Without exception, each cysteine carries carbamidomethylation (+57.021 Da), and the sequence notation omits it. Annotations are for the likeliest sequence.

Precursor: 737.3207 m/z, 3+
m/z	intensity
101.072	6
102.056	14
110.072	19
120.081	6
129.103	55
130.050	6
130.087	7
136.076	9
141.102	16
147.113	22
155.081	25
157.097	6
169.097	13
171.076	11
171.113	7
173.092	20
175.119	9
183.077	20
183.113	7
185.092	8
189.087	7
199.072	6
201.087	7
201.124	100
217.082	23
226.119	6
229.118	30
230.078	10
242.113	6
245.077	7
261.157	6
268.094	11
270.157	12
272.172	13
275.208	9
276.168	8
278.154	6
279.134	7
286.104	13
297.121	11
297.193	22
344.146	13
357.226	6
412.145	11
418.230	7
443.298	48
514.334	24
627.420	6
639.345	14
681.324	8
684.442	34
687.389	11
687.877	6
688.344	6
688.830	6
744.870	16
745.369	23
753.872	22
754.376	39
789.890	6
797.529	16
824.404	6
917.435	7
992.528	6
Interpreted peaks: {"y1 +K": 147.113, "y2 +K": 275.208, "y4 +PA": 443.298, "y5 +A": 514.334, "y6 +L": 627.420, "y7 +G": 684.442, "y8 +L": 797.529, "b2 +EA": 201.087, "y1-H2O": 129.103, "y1-NH3": 130.087, "b2-H2O": 183.077, "b3-H2O": 297.121, "b4-H2O": 412.145, "a1": 102.056, "a2": 173.092, "int. PAK": 297.193}
Match: EANDEDNDEDS[Phospho]VLGLAPAKK - highly likely, 90%
Theoretical neutral mass: 2208.9424 Da; Precursor mass error: -0.9 ppm; Explained intensity: 34%; Cleavages seen: 8 of 19; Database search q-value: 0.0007; Protein match: Chromatin remodelling complex ATPase chain ISW1 (crf4-1, Q7RXH5); Residues: 1054-1073; Observed mass: 2208.940 Da

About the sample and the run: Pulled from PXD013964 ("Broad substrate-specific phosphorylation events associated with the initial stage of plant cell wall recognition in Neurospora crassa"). The sample was sourced from Neurospora crassa. The sample: strain: FGSC 2489; genotype: wild type; medium: Vogel's salts, pre-grown on 2% sucrose; treatment: D-glucose; dose: 2 mM; time: 2 minute; extract: IMAC phosphopeptide enrichment. Proteins were digested with trypsin. The instrument was Q Exactive.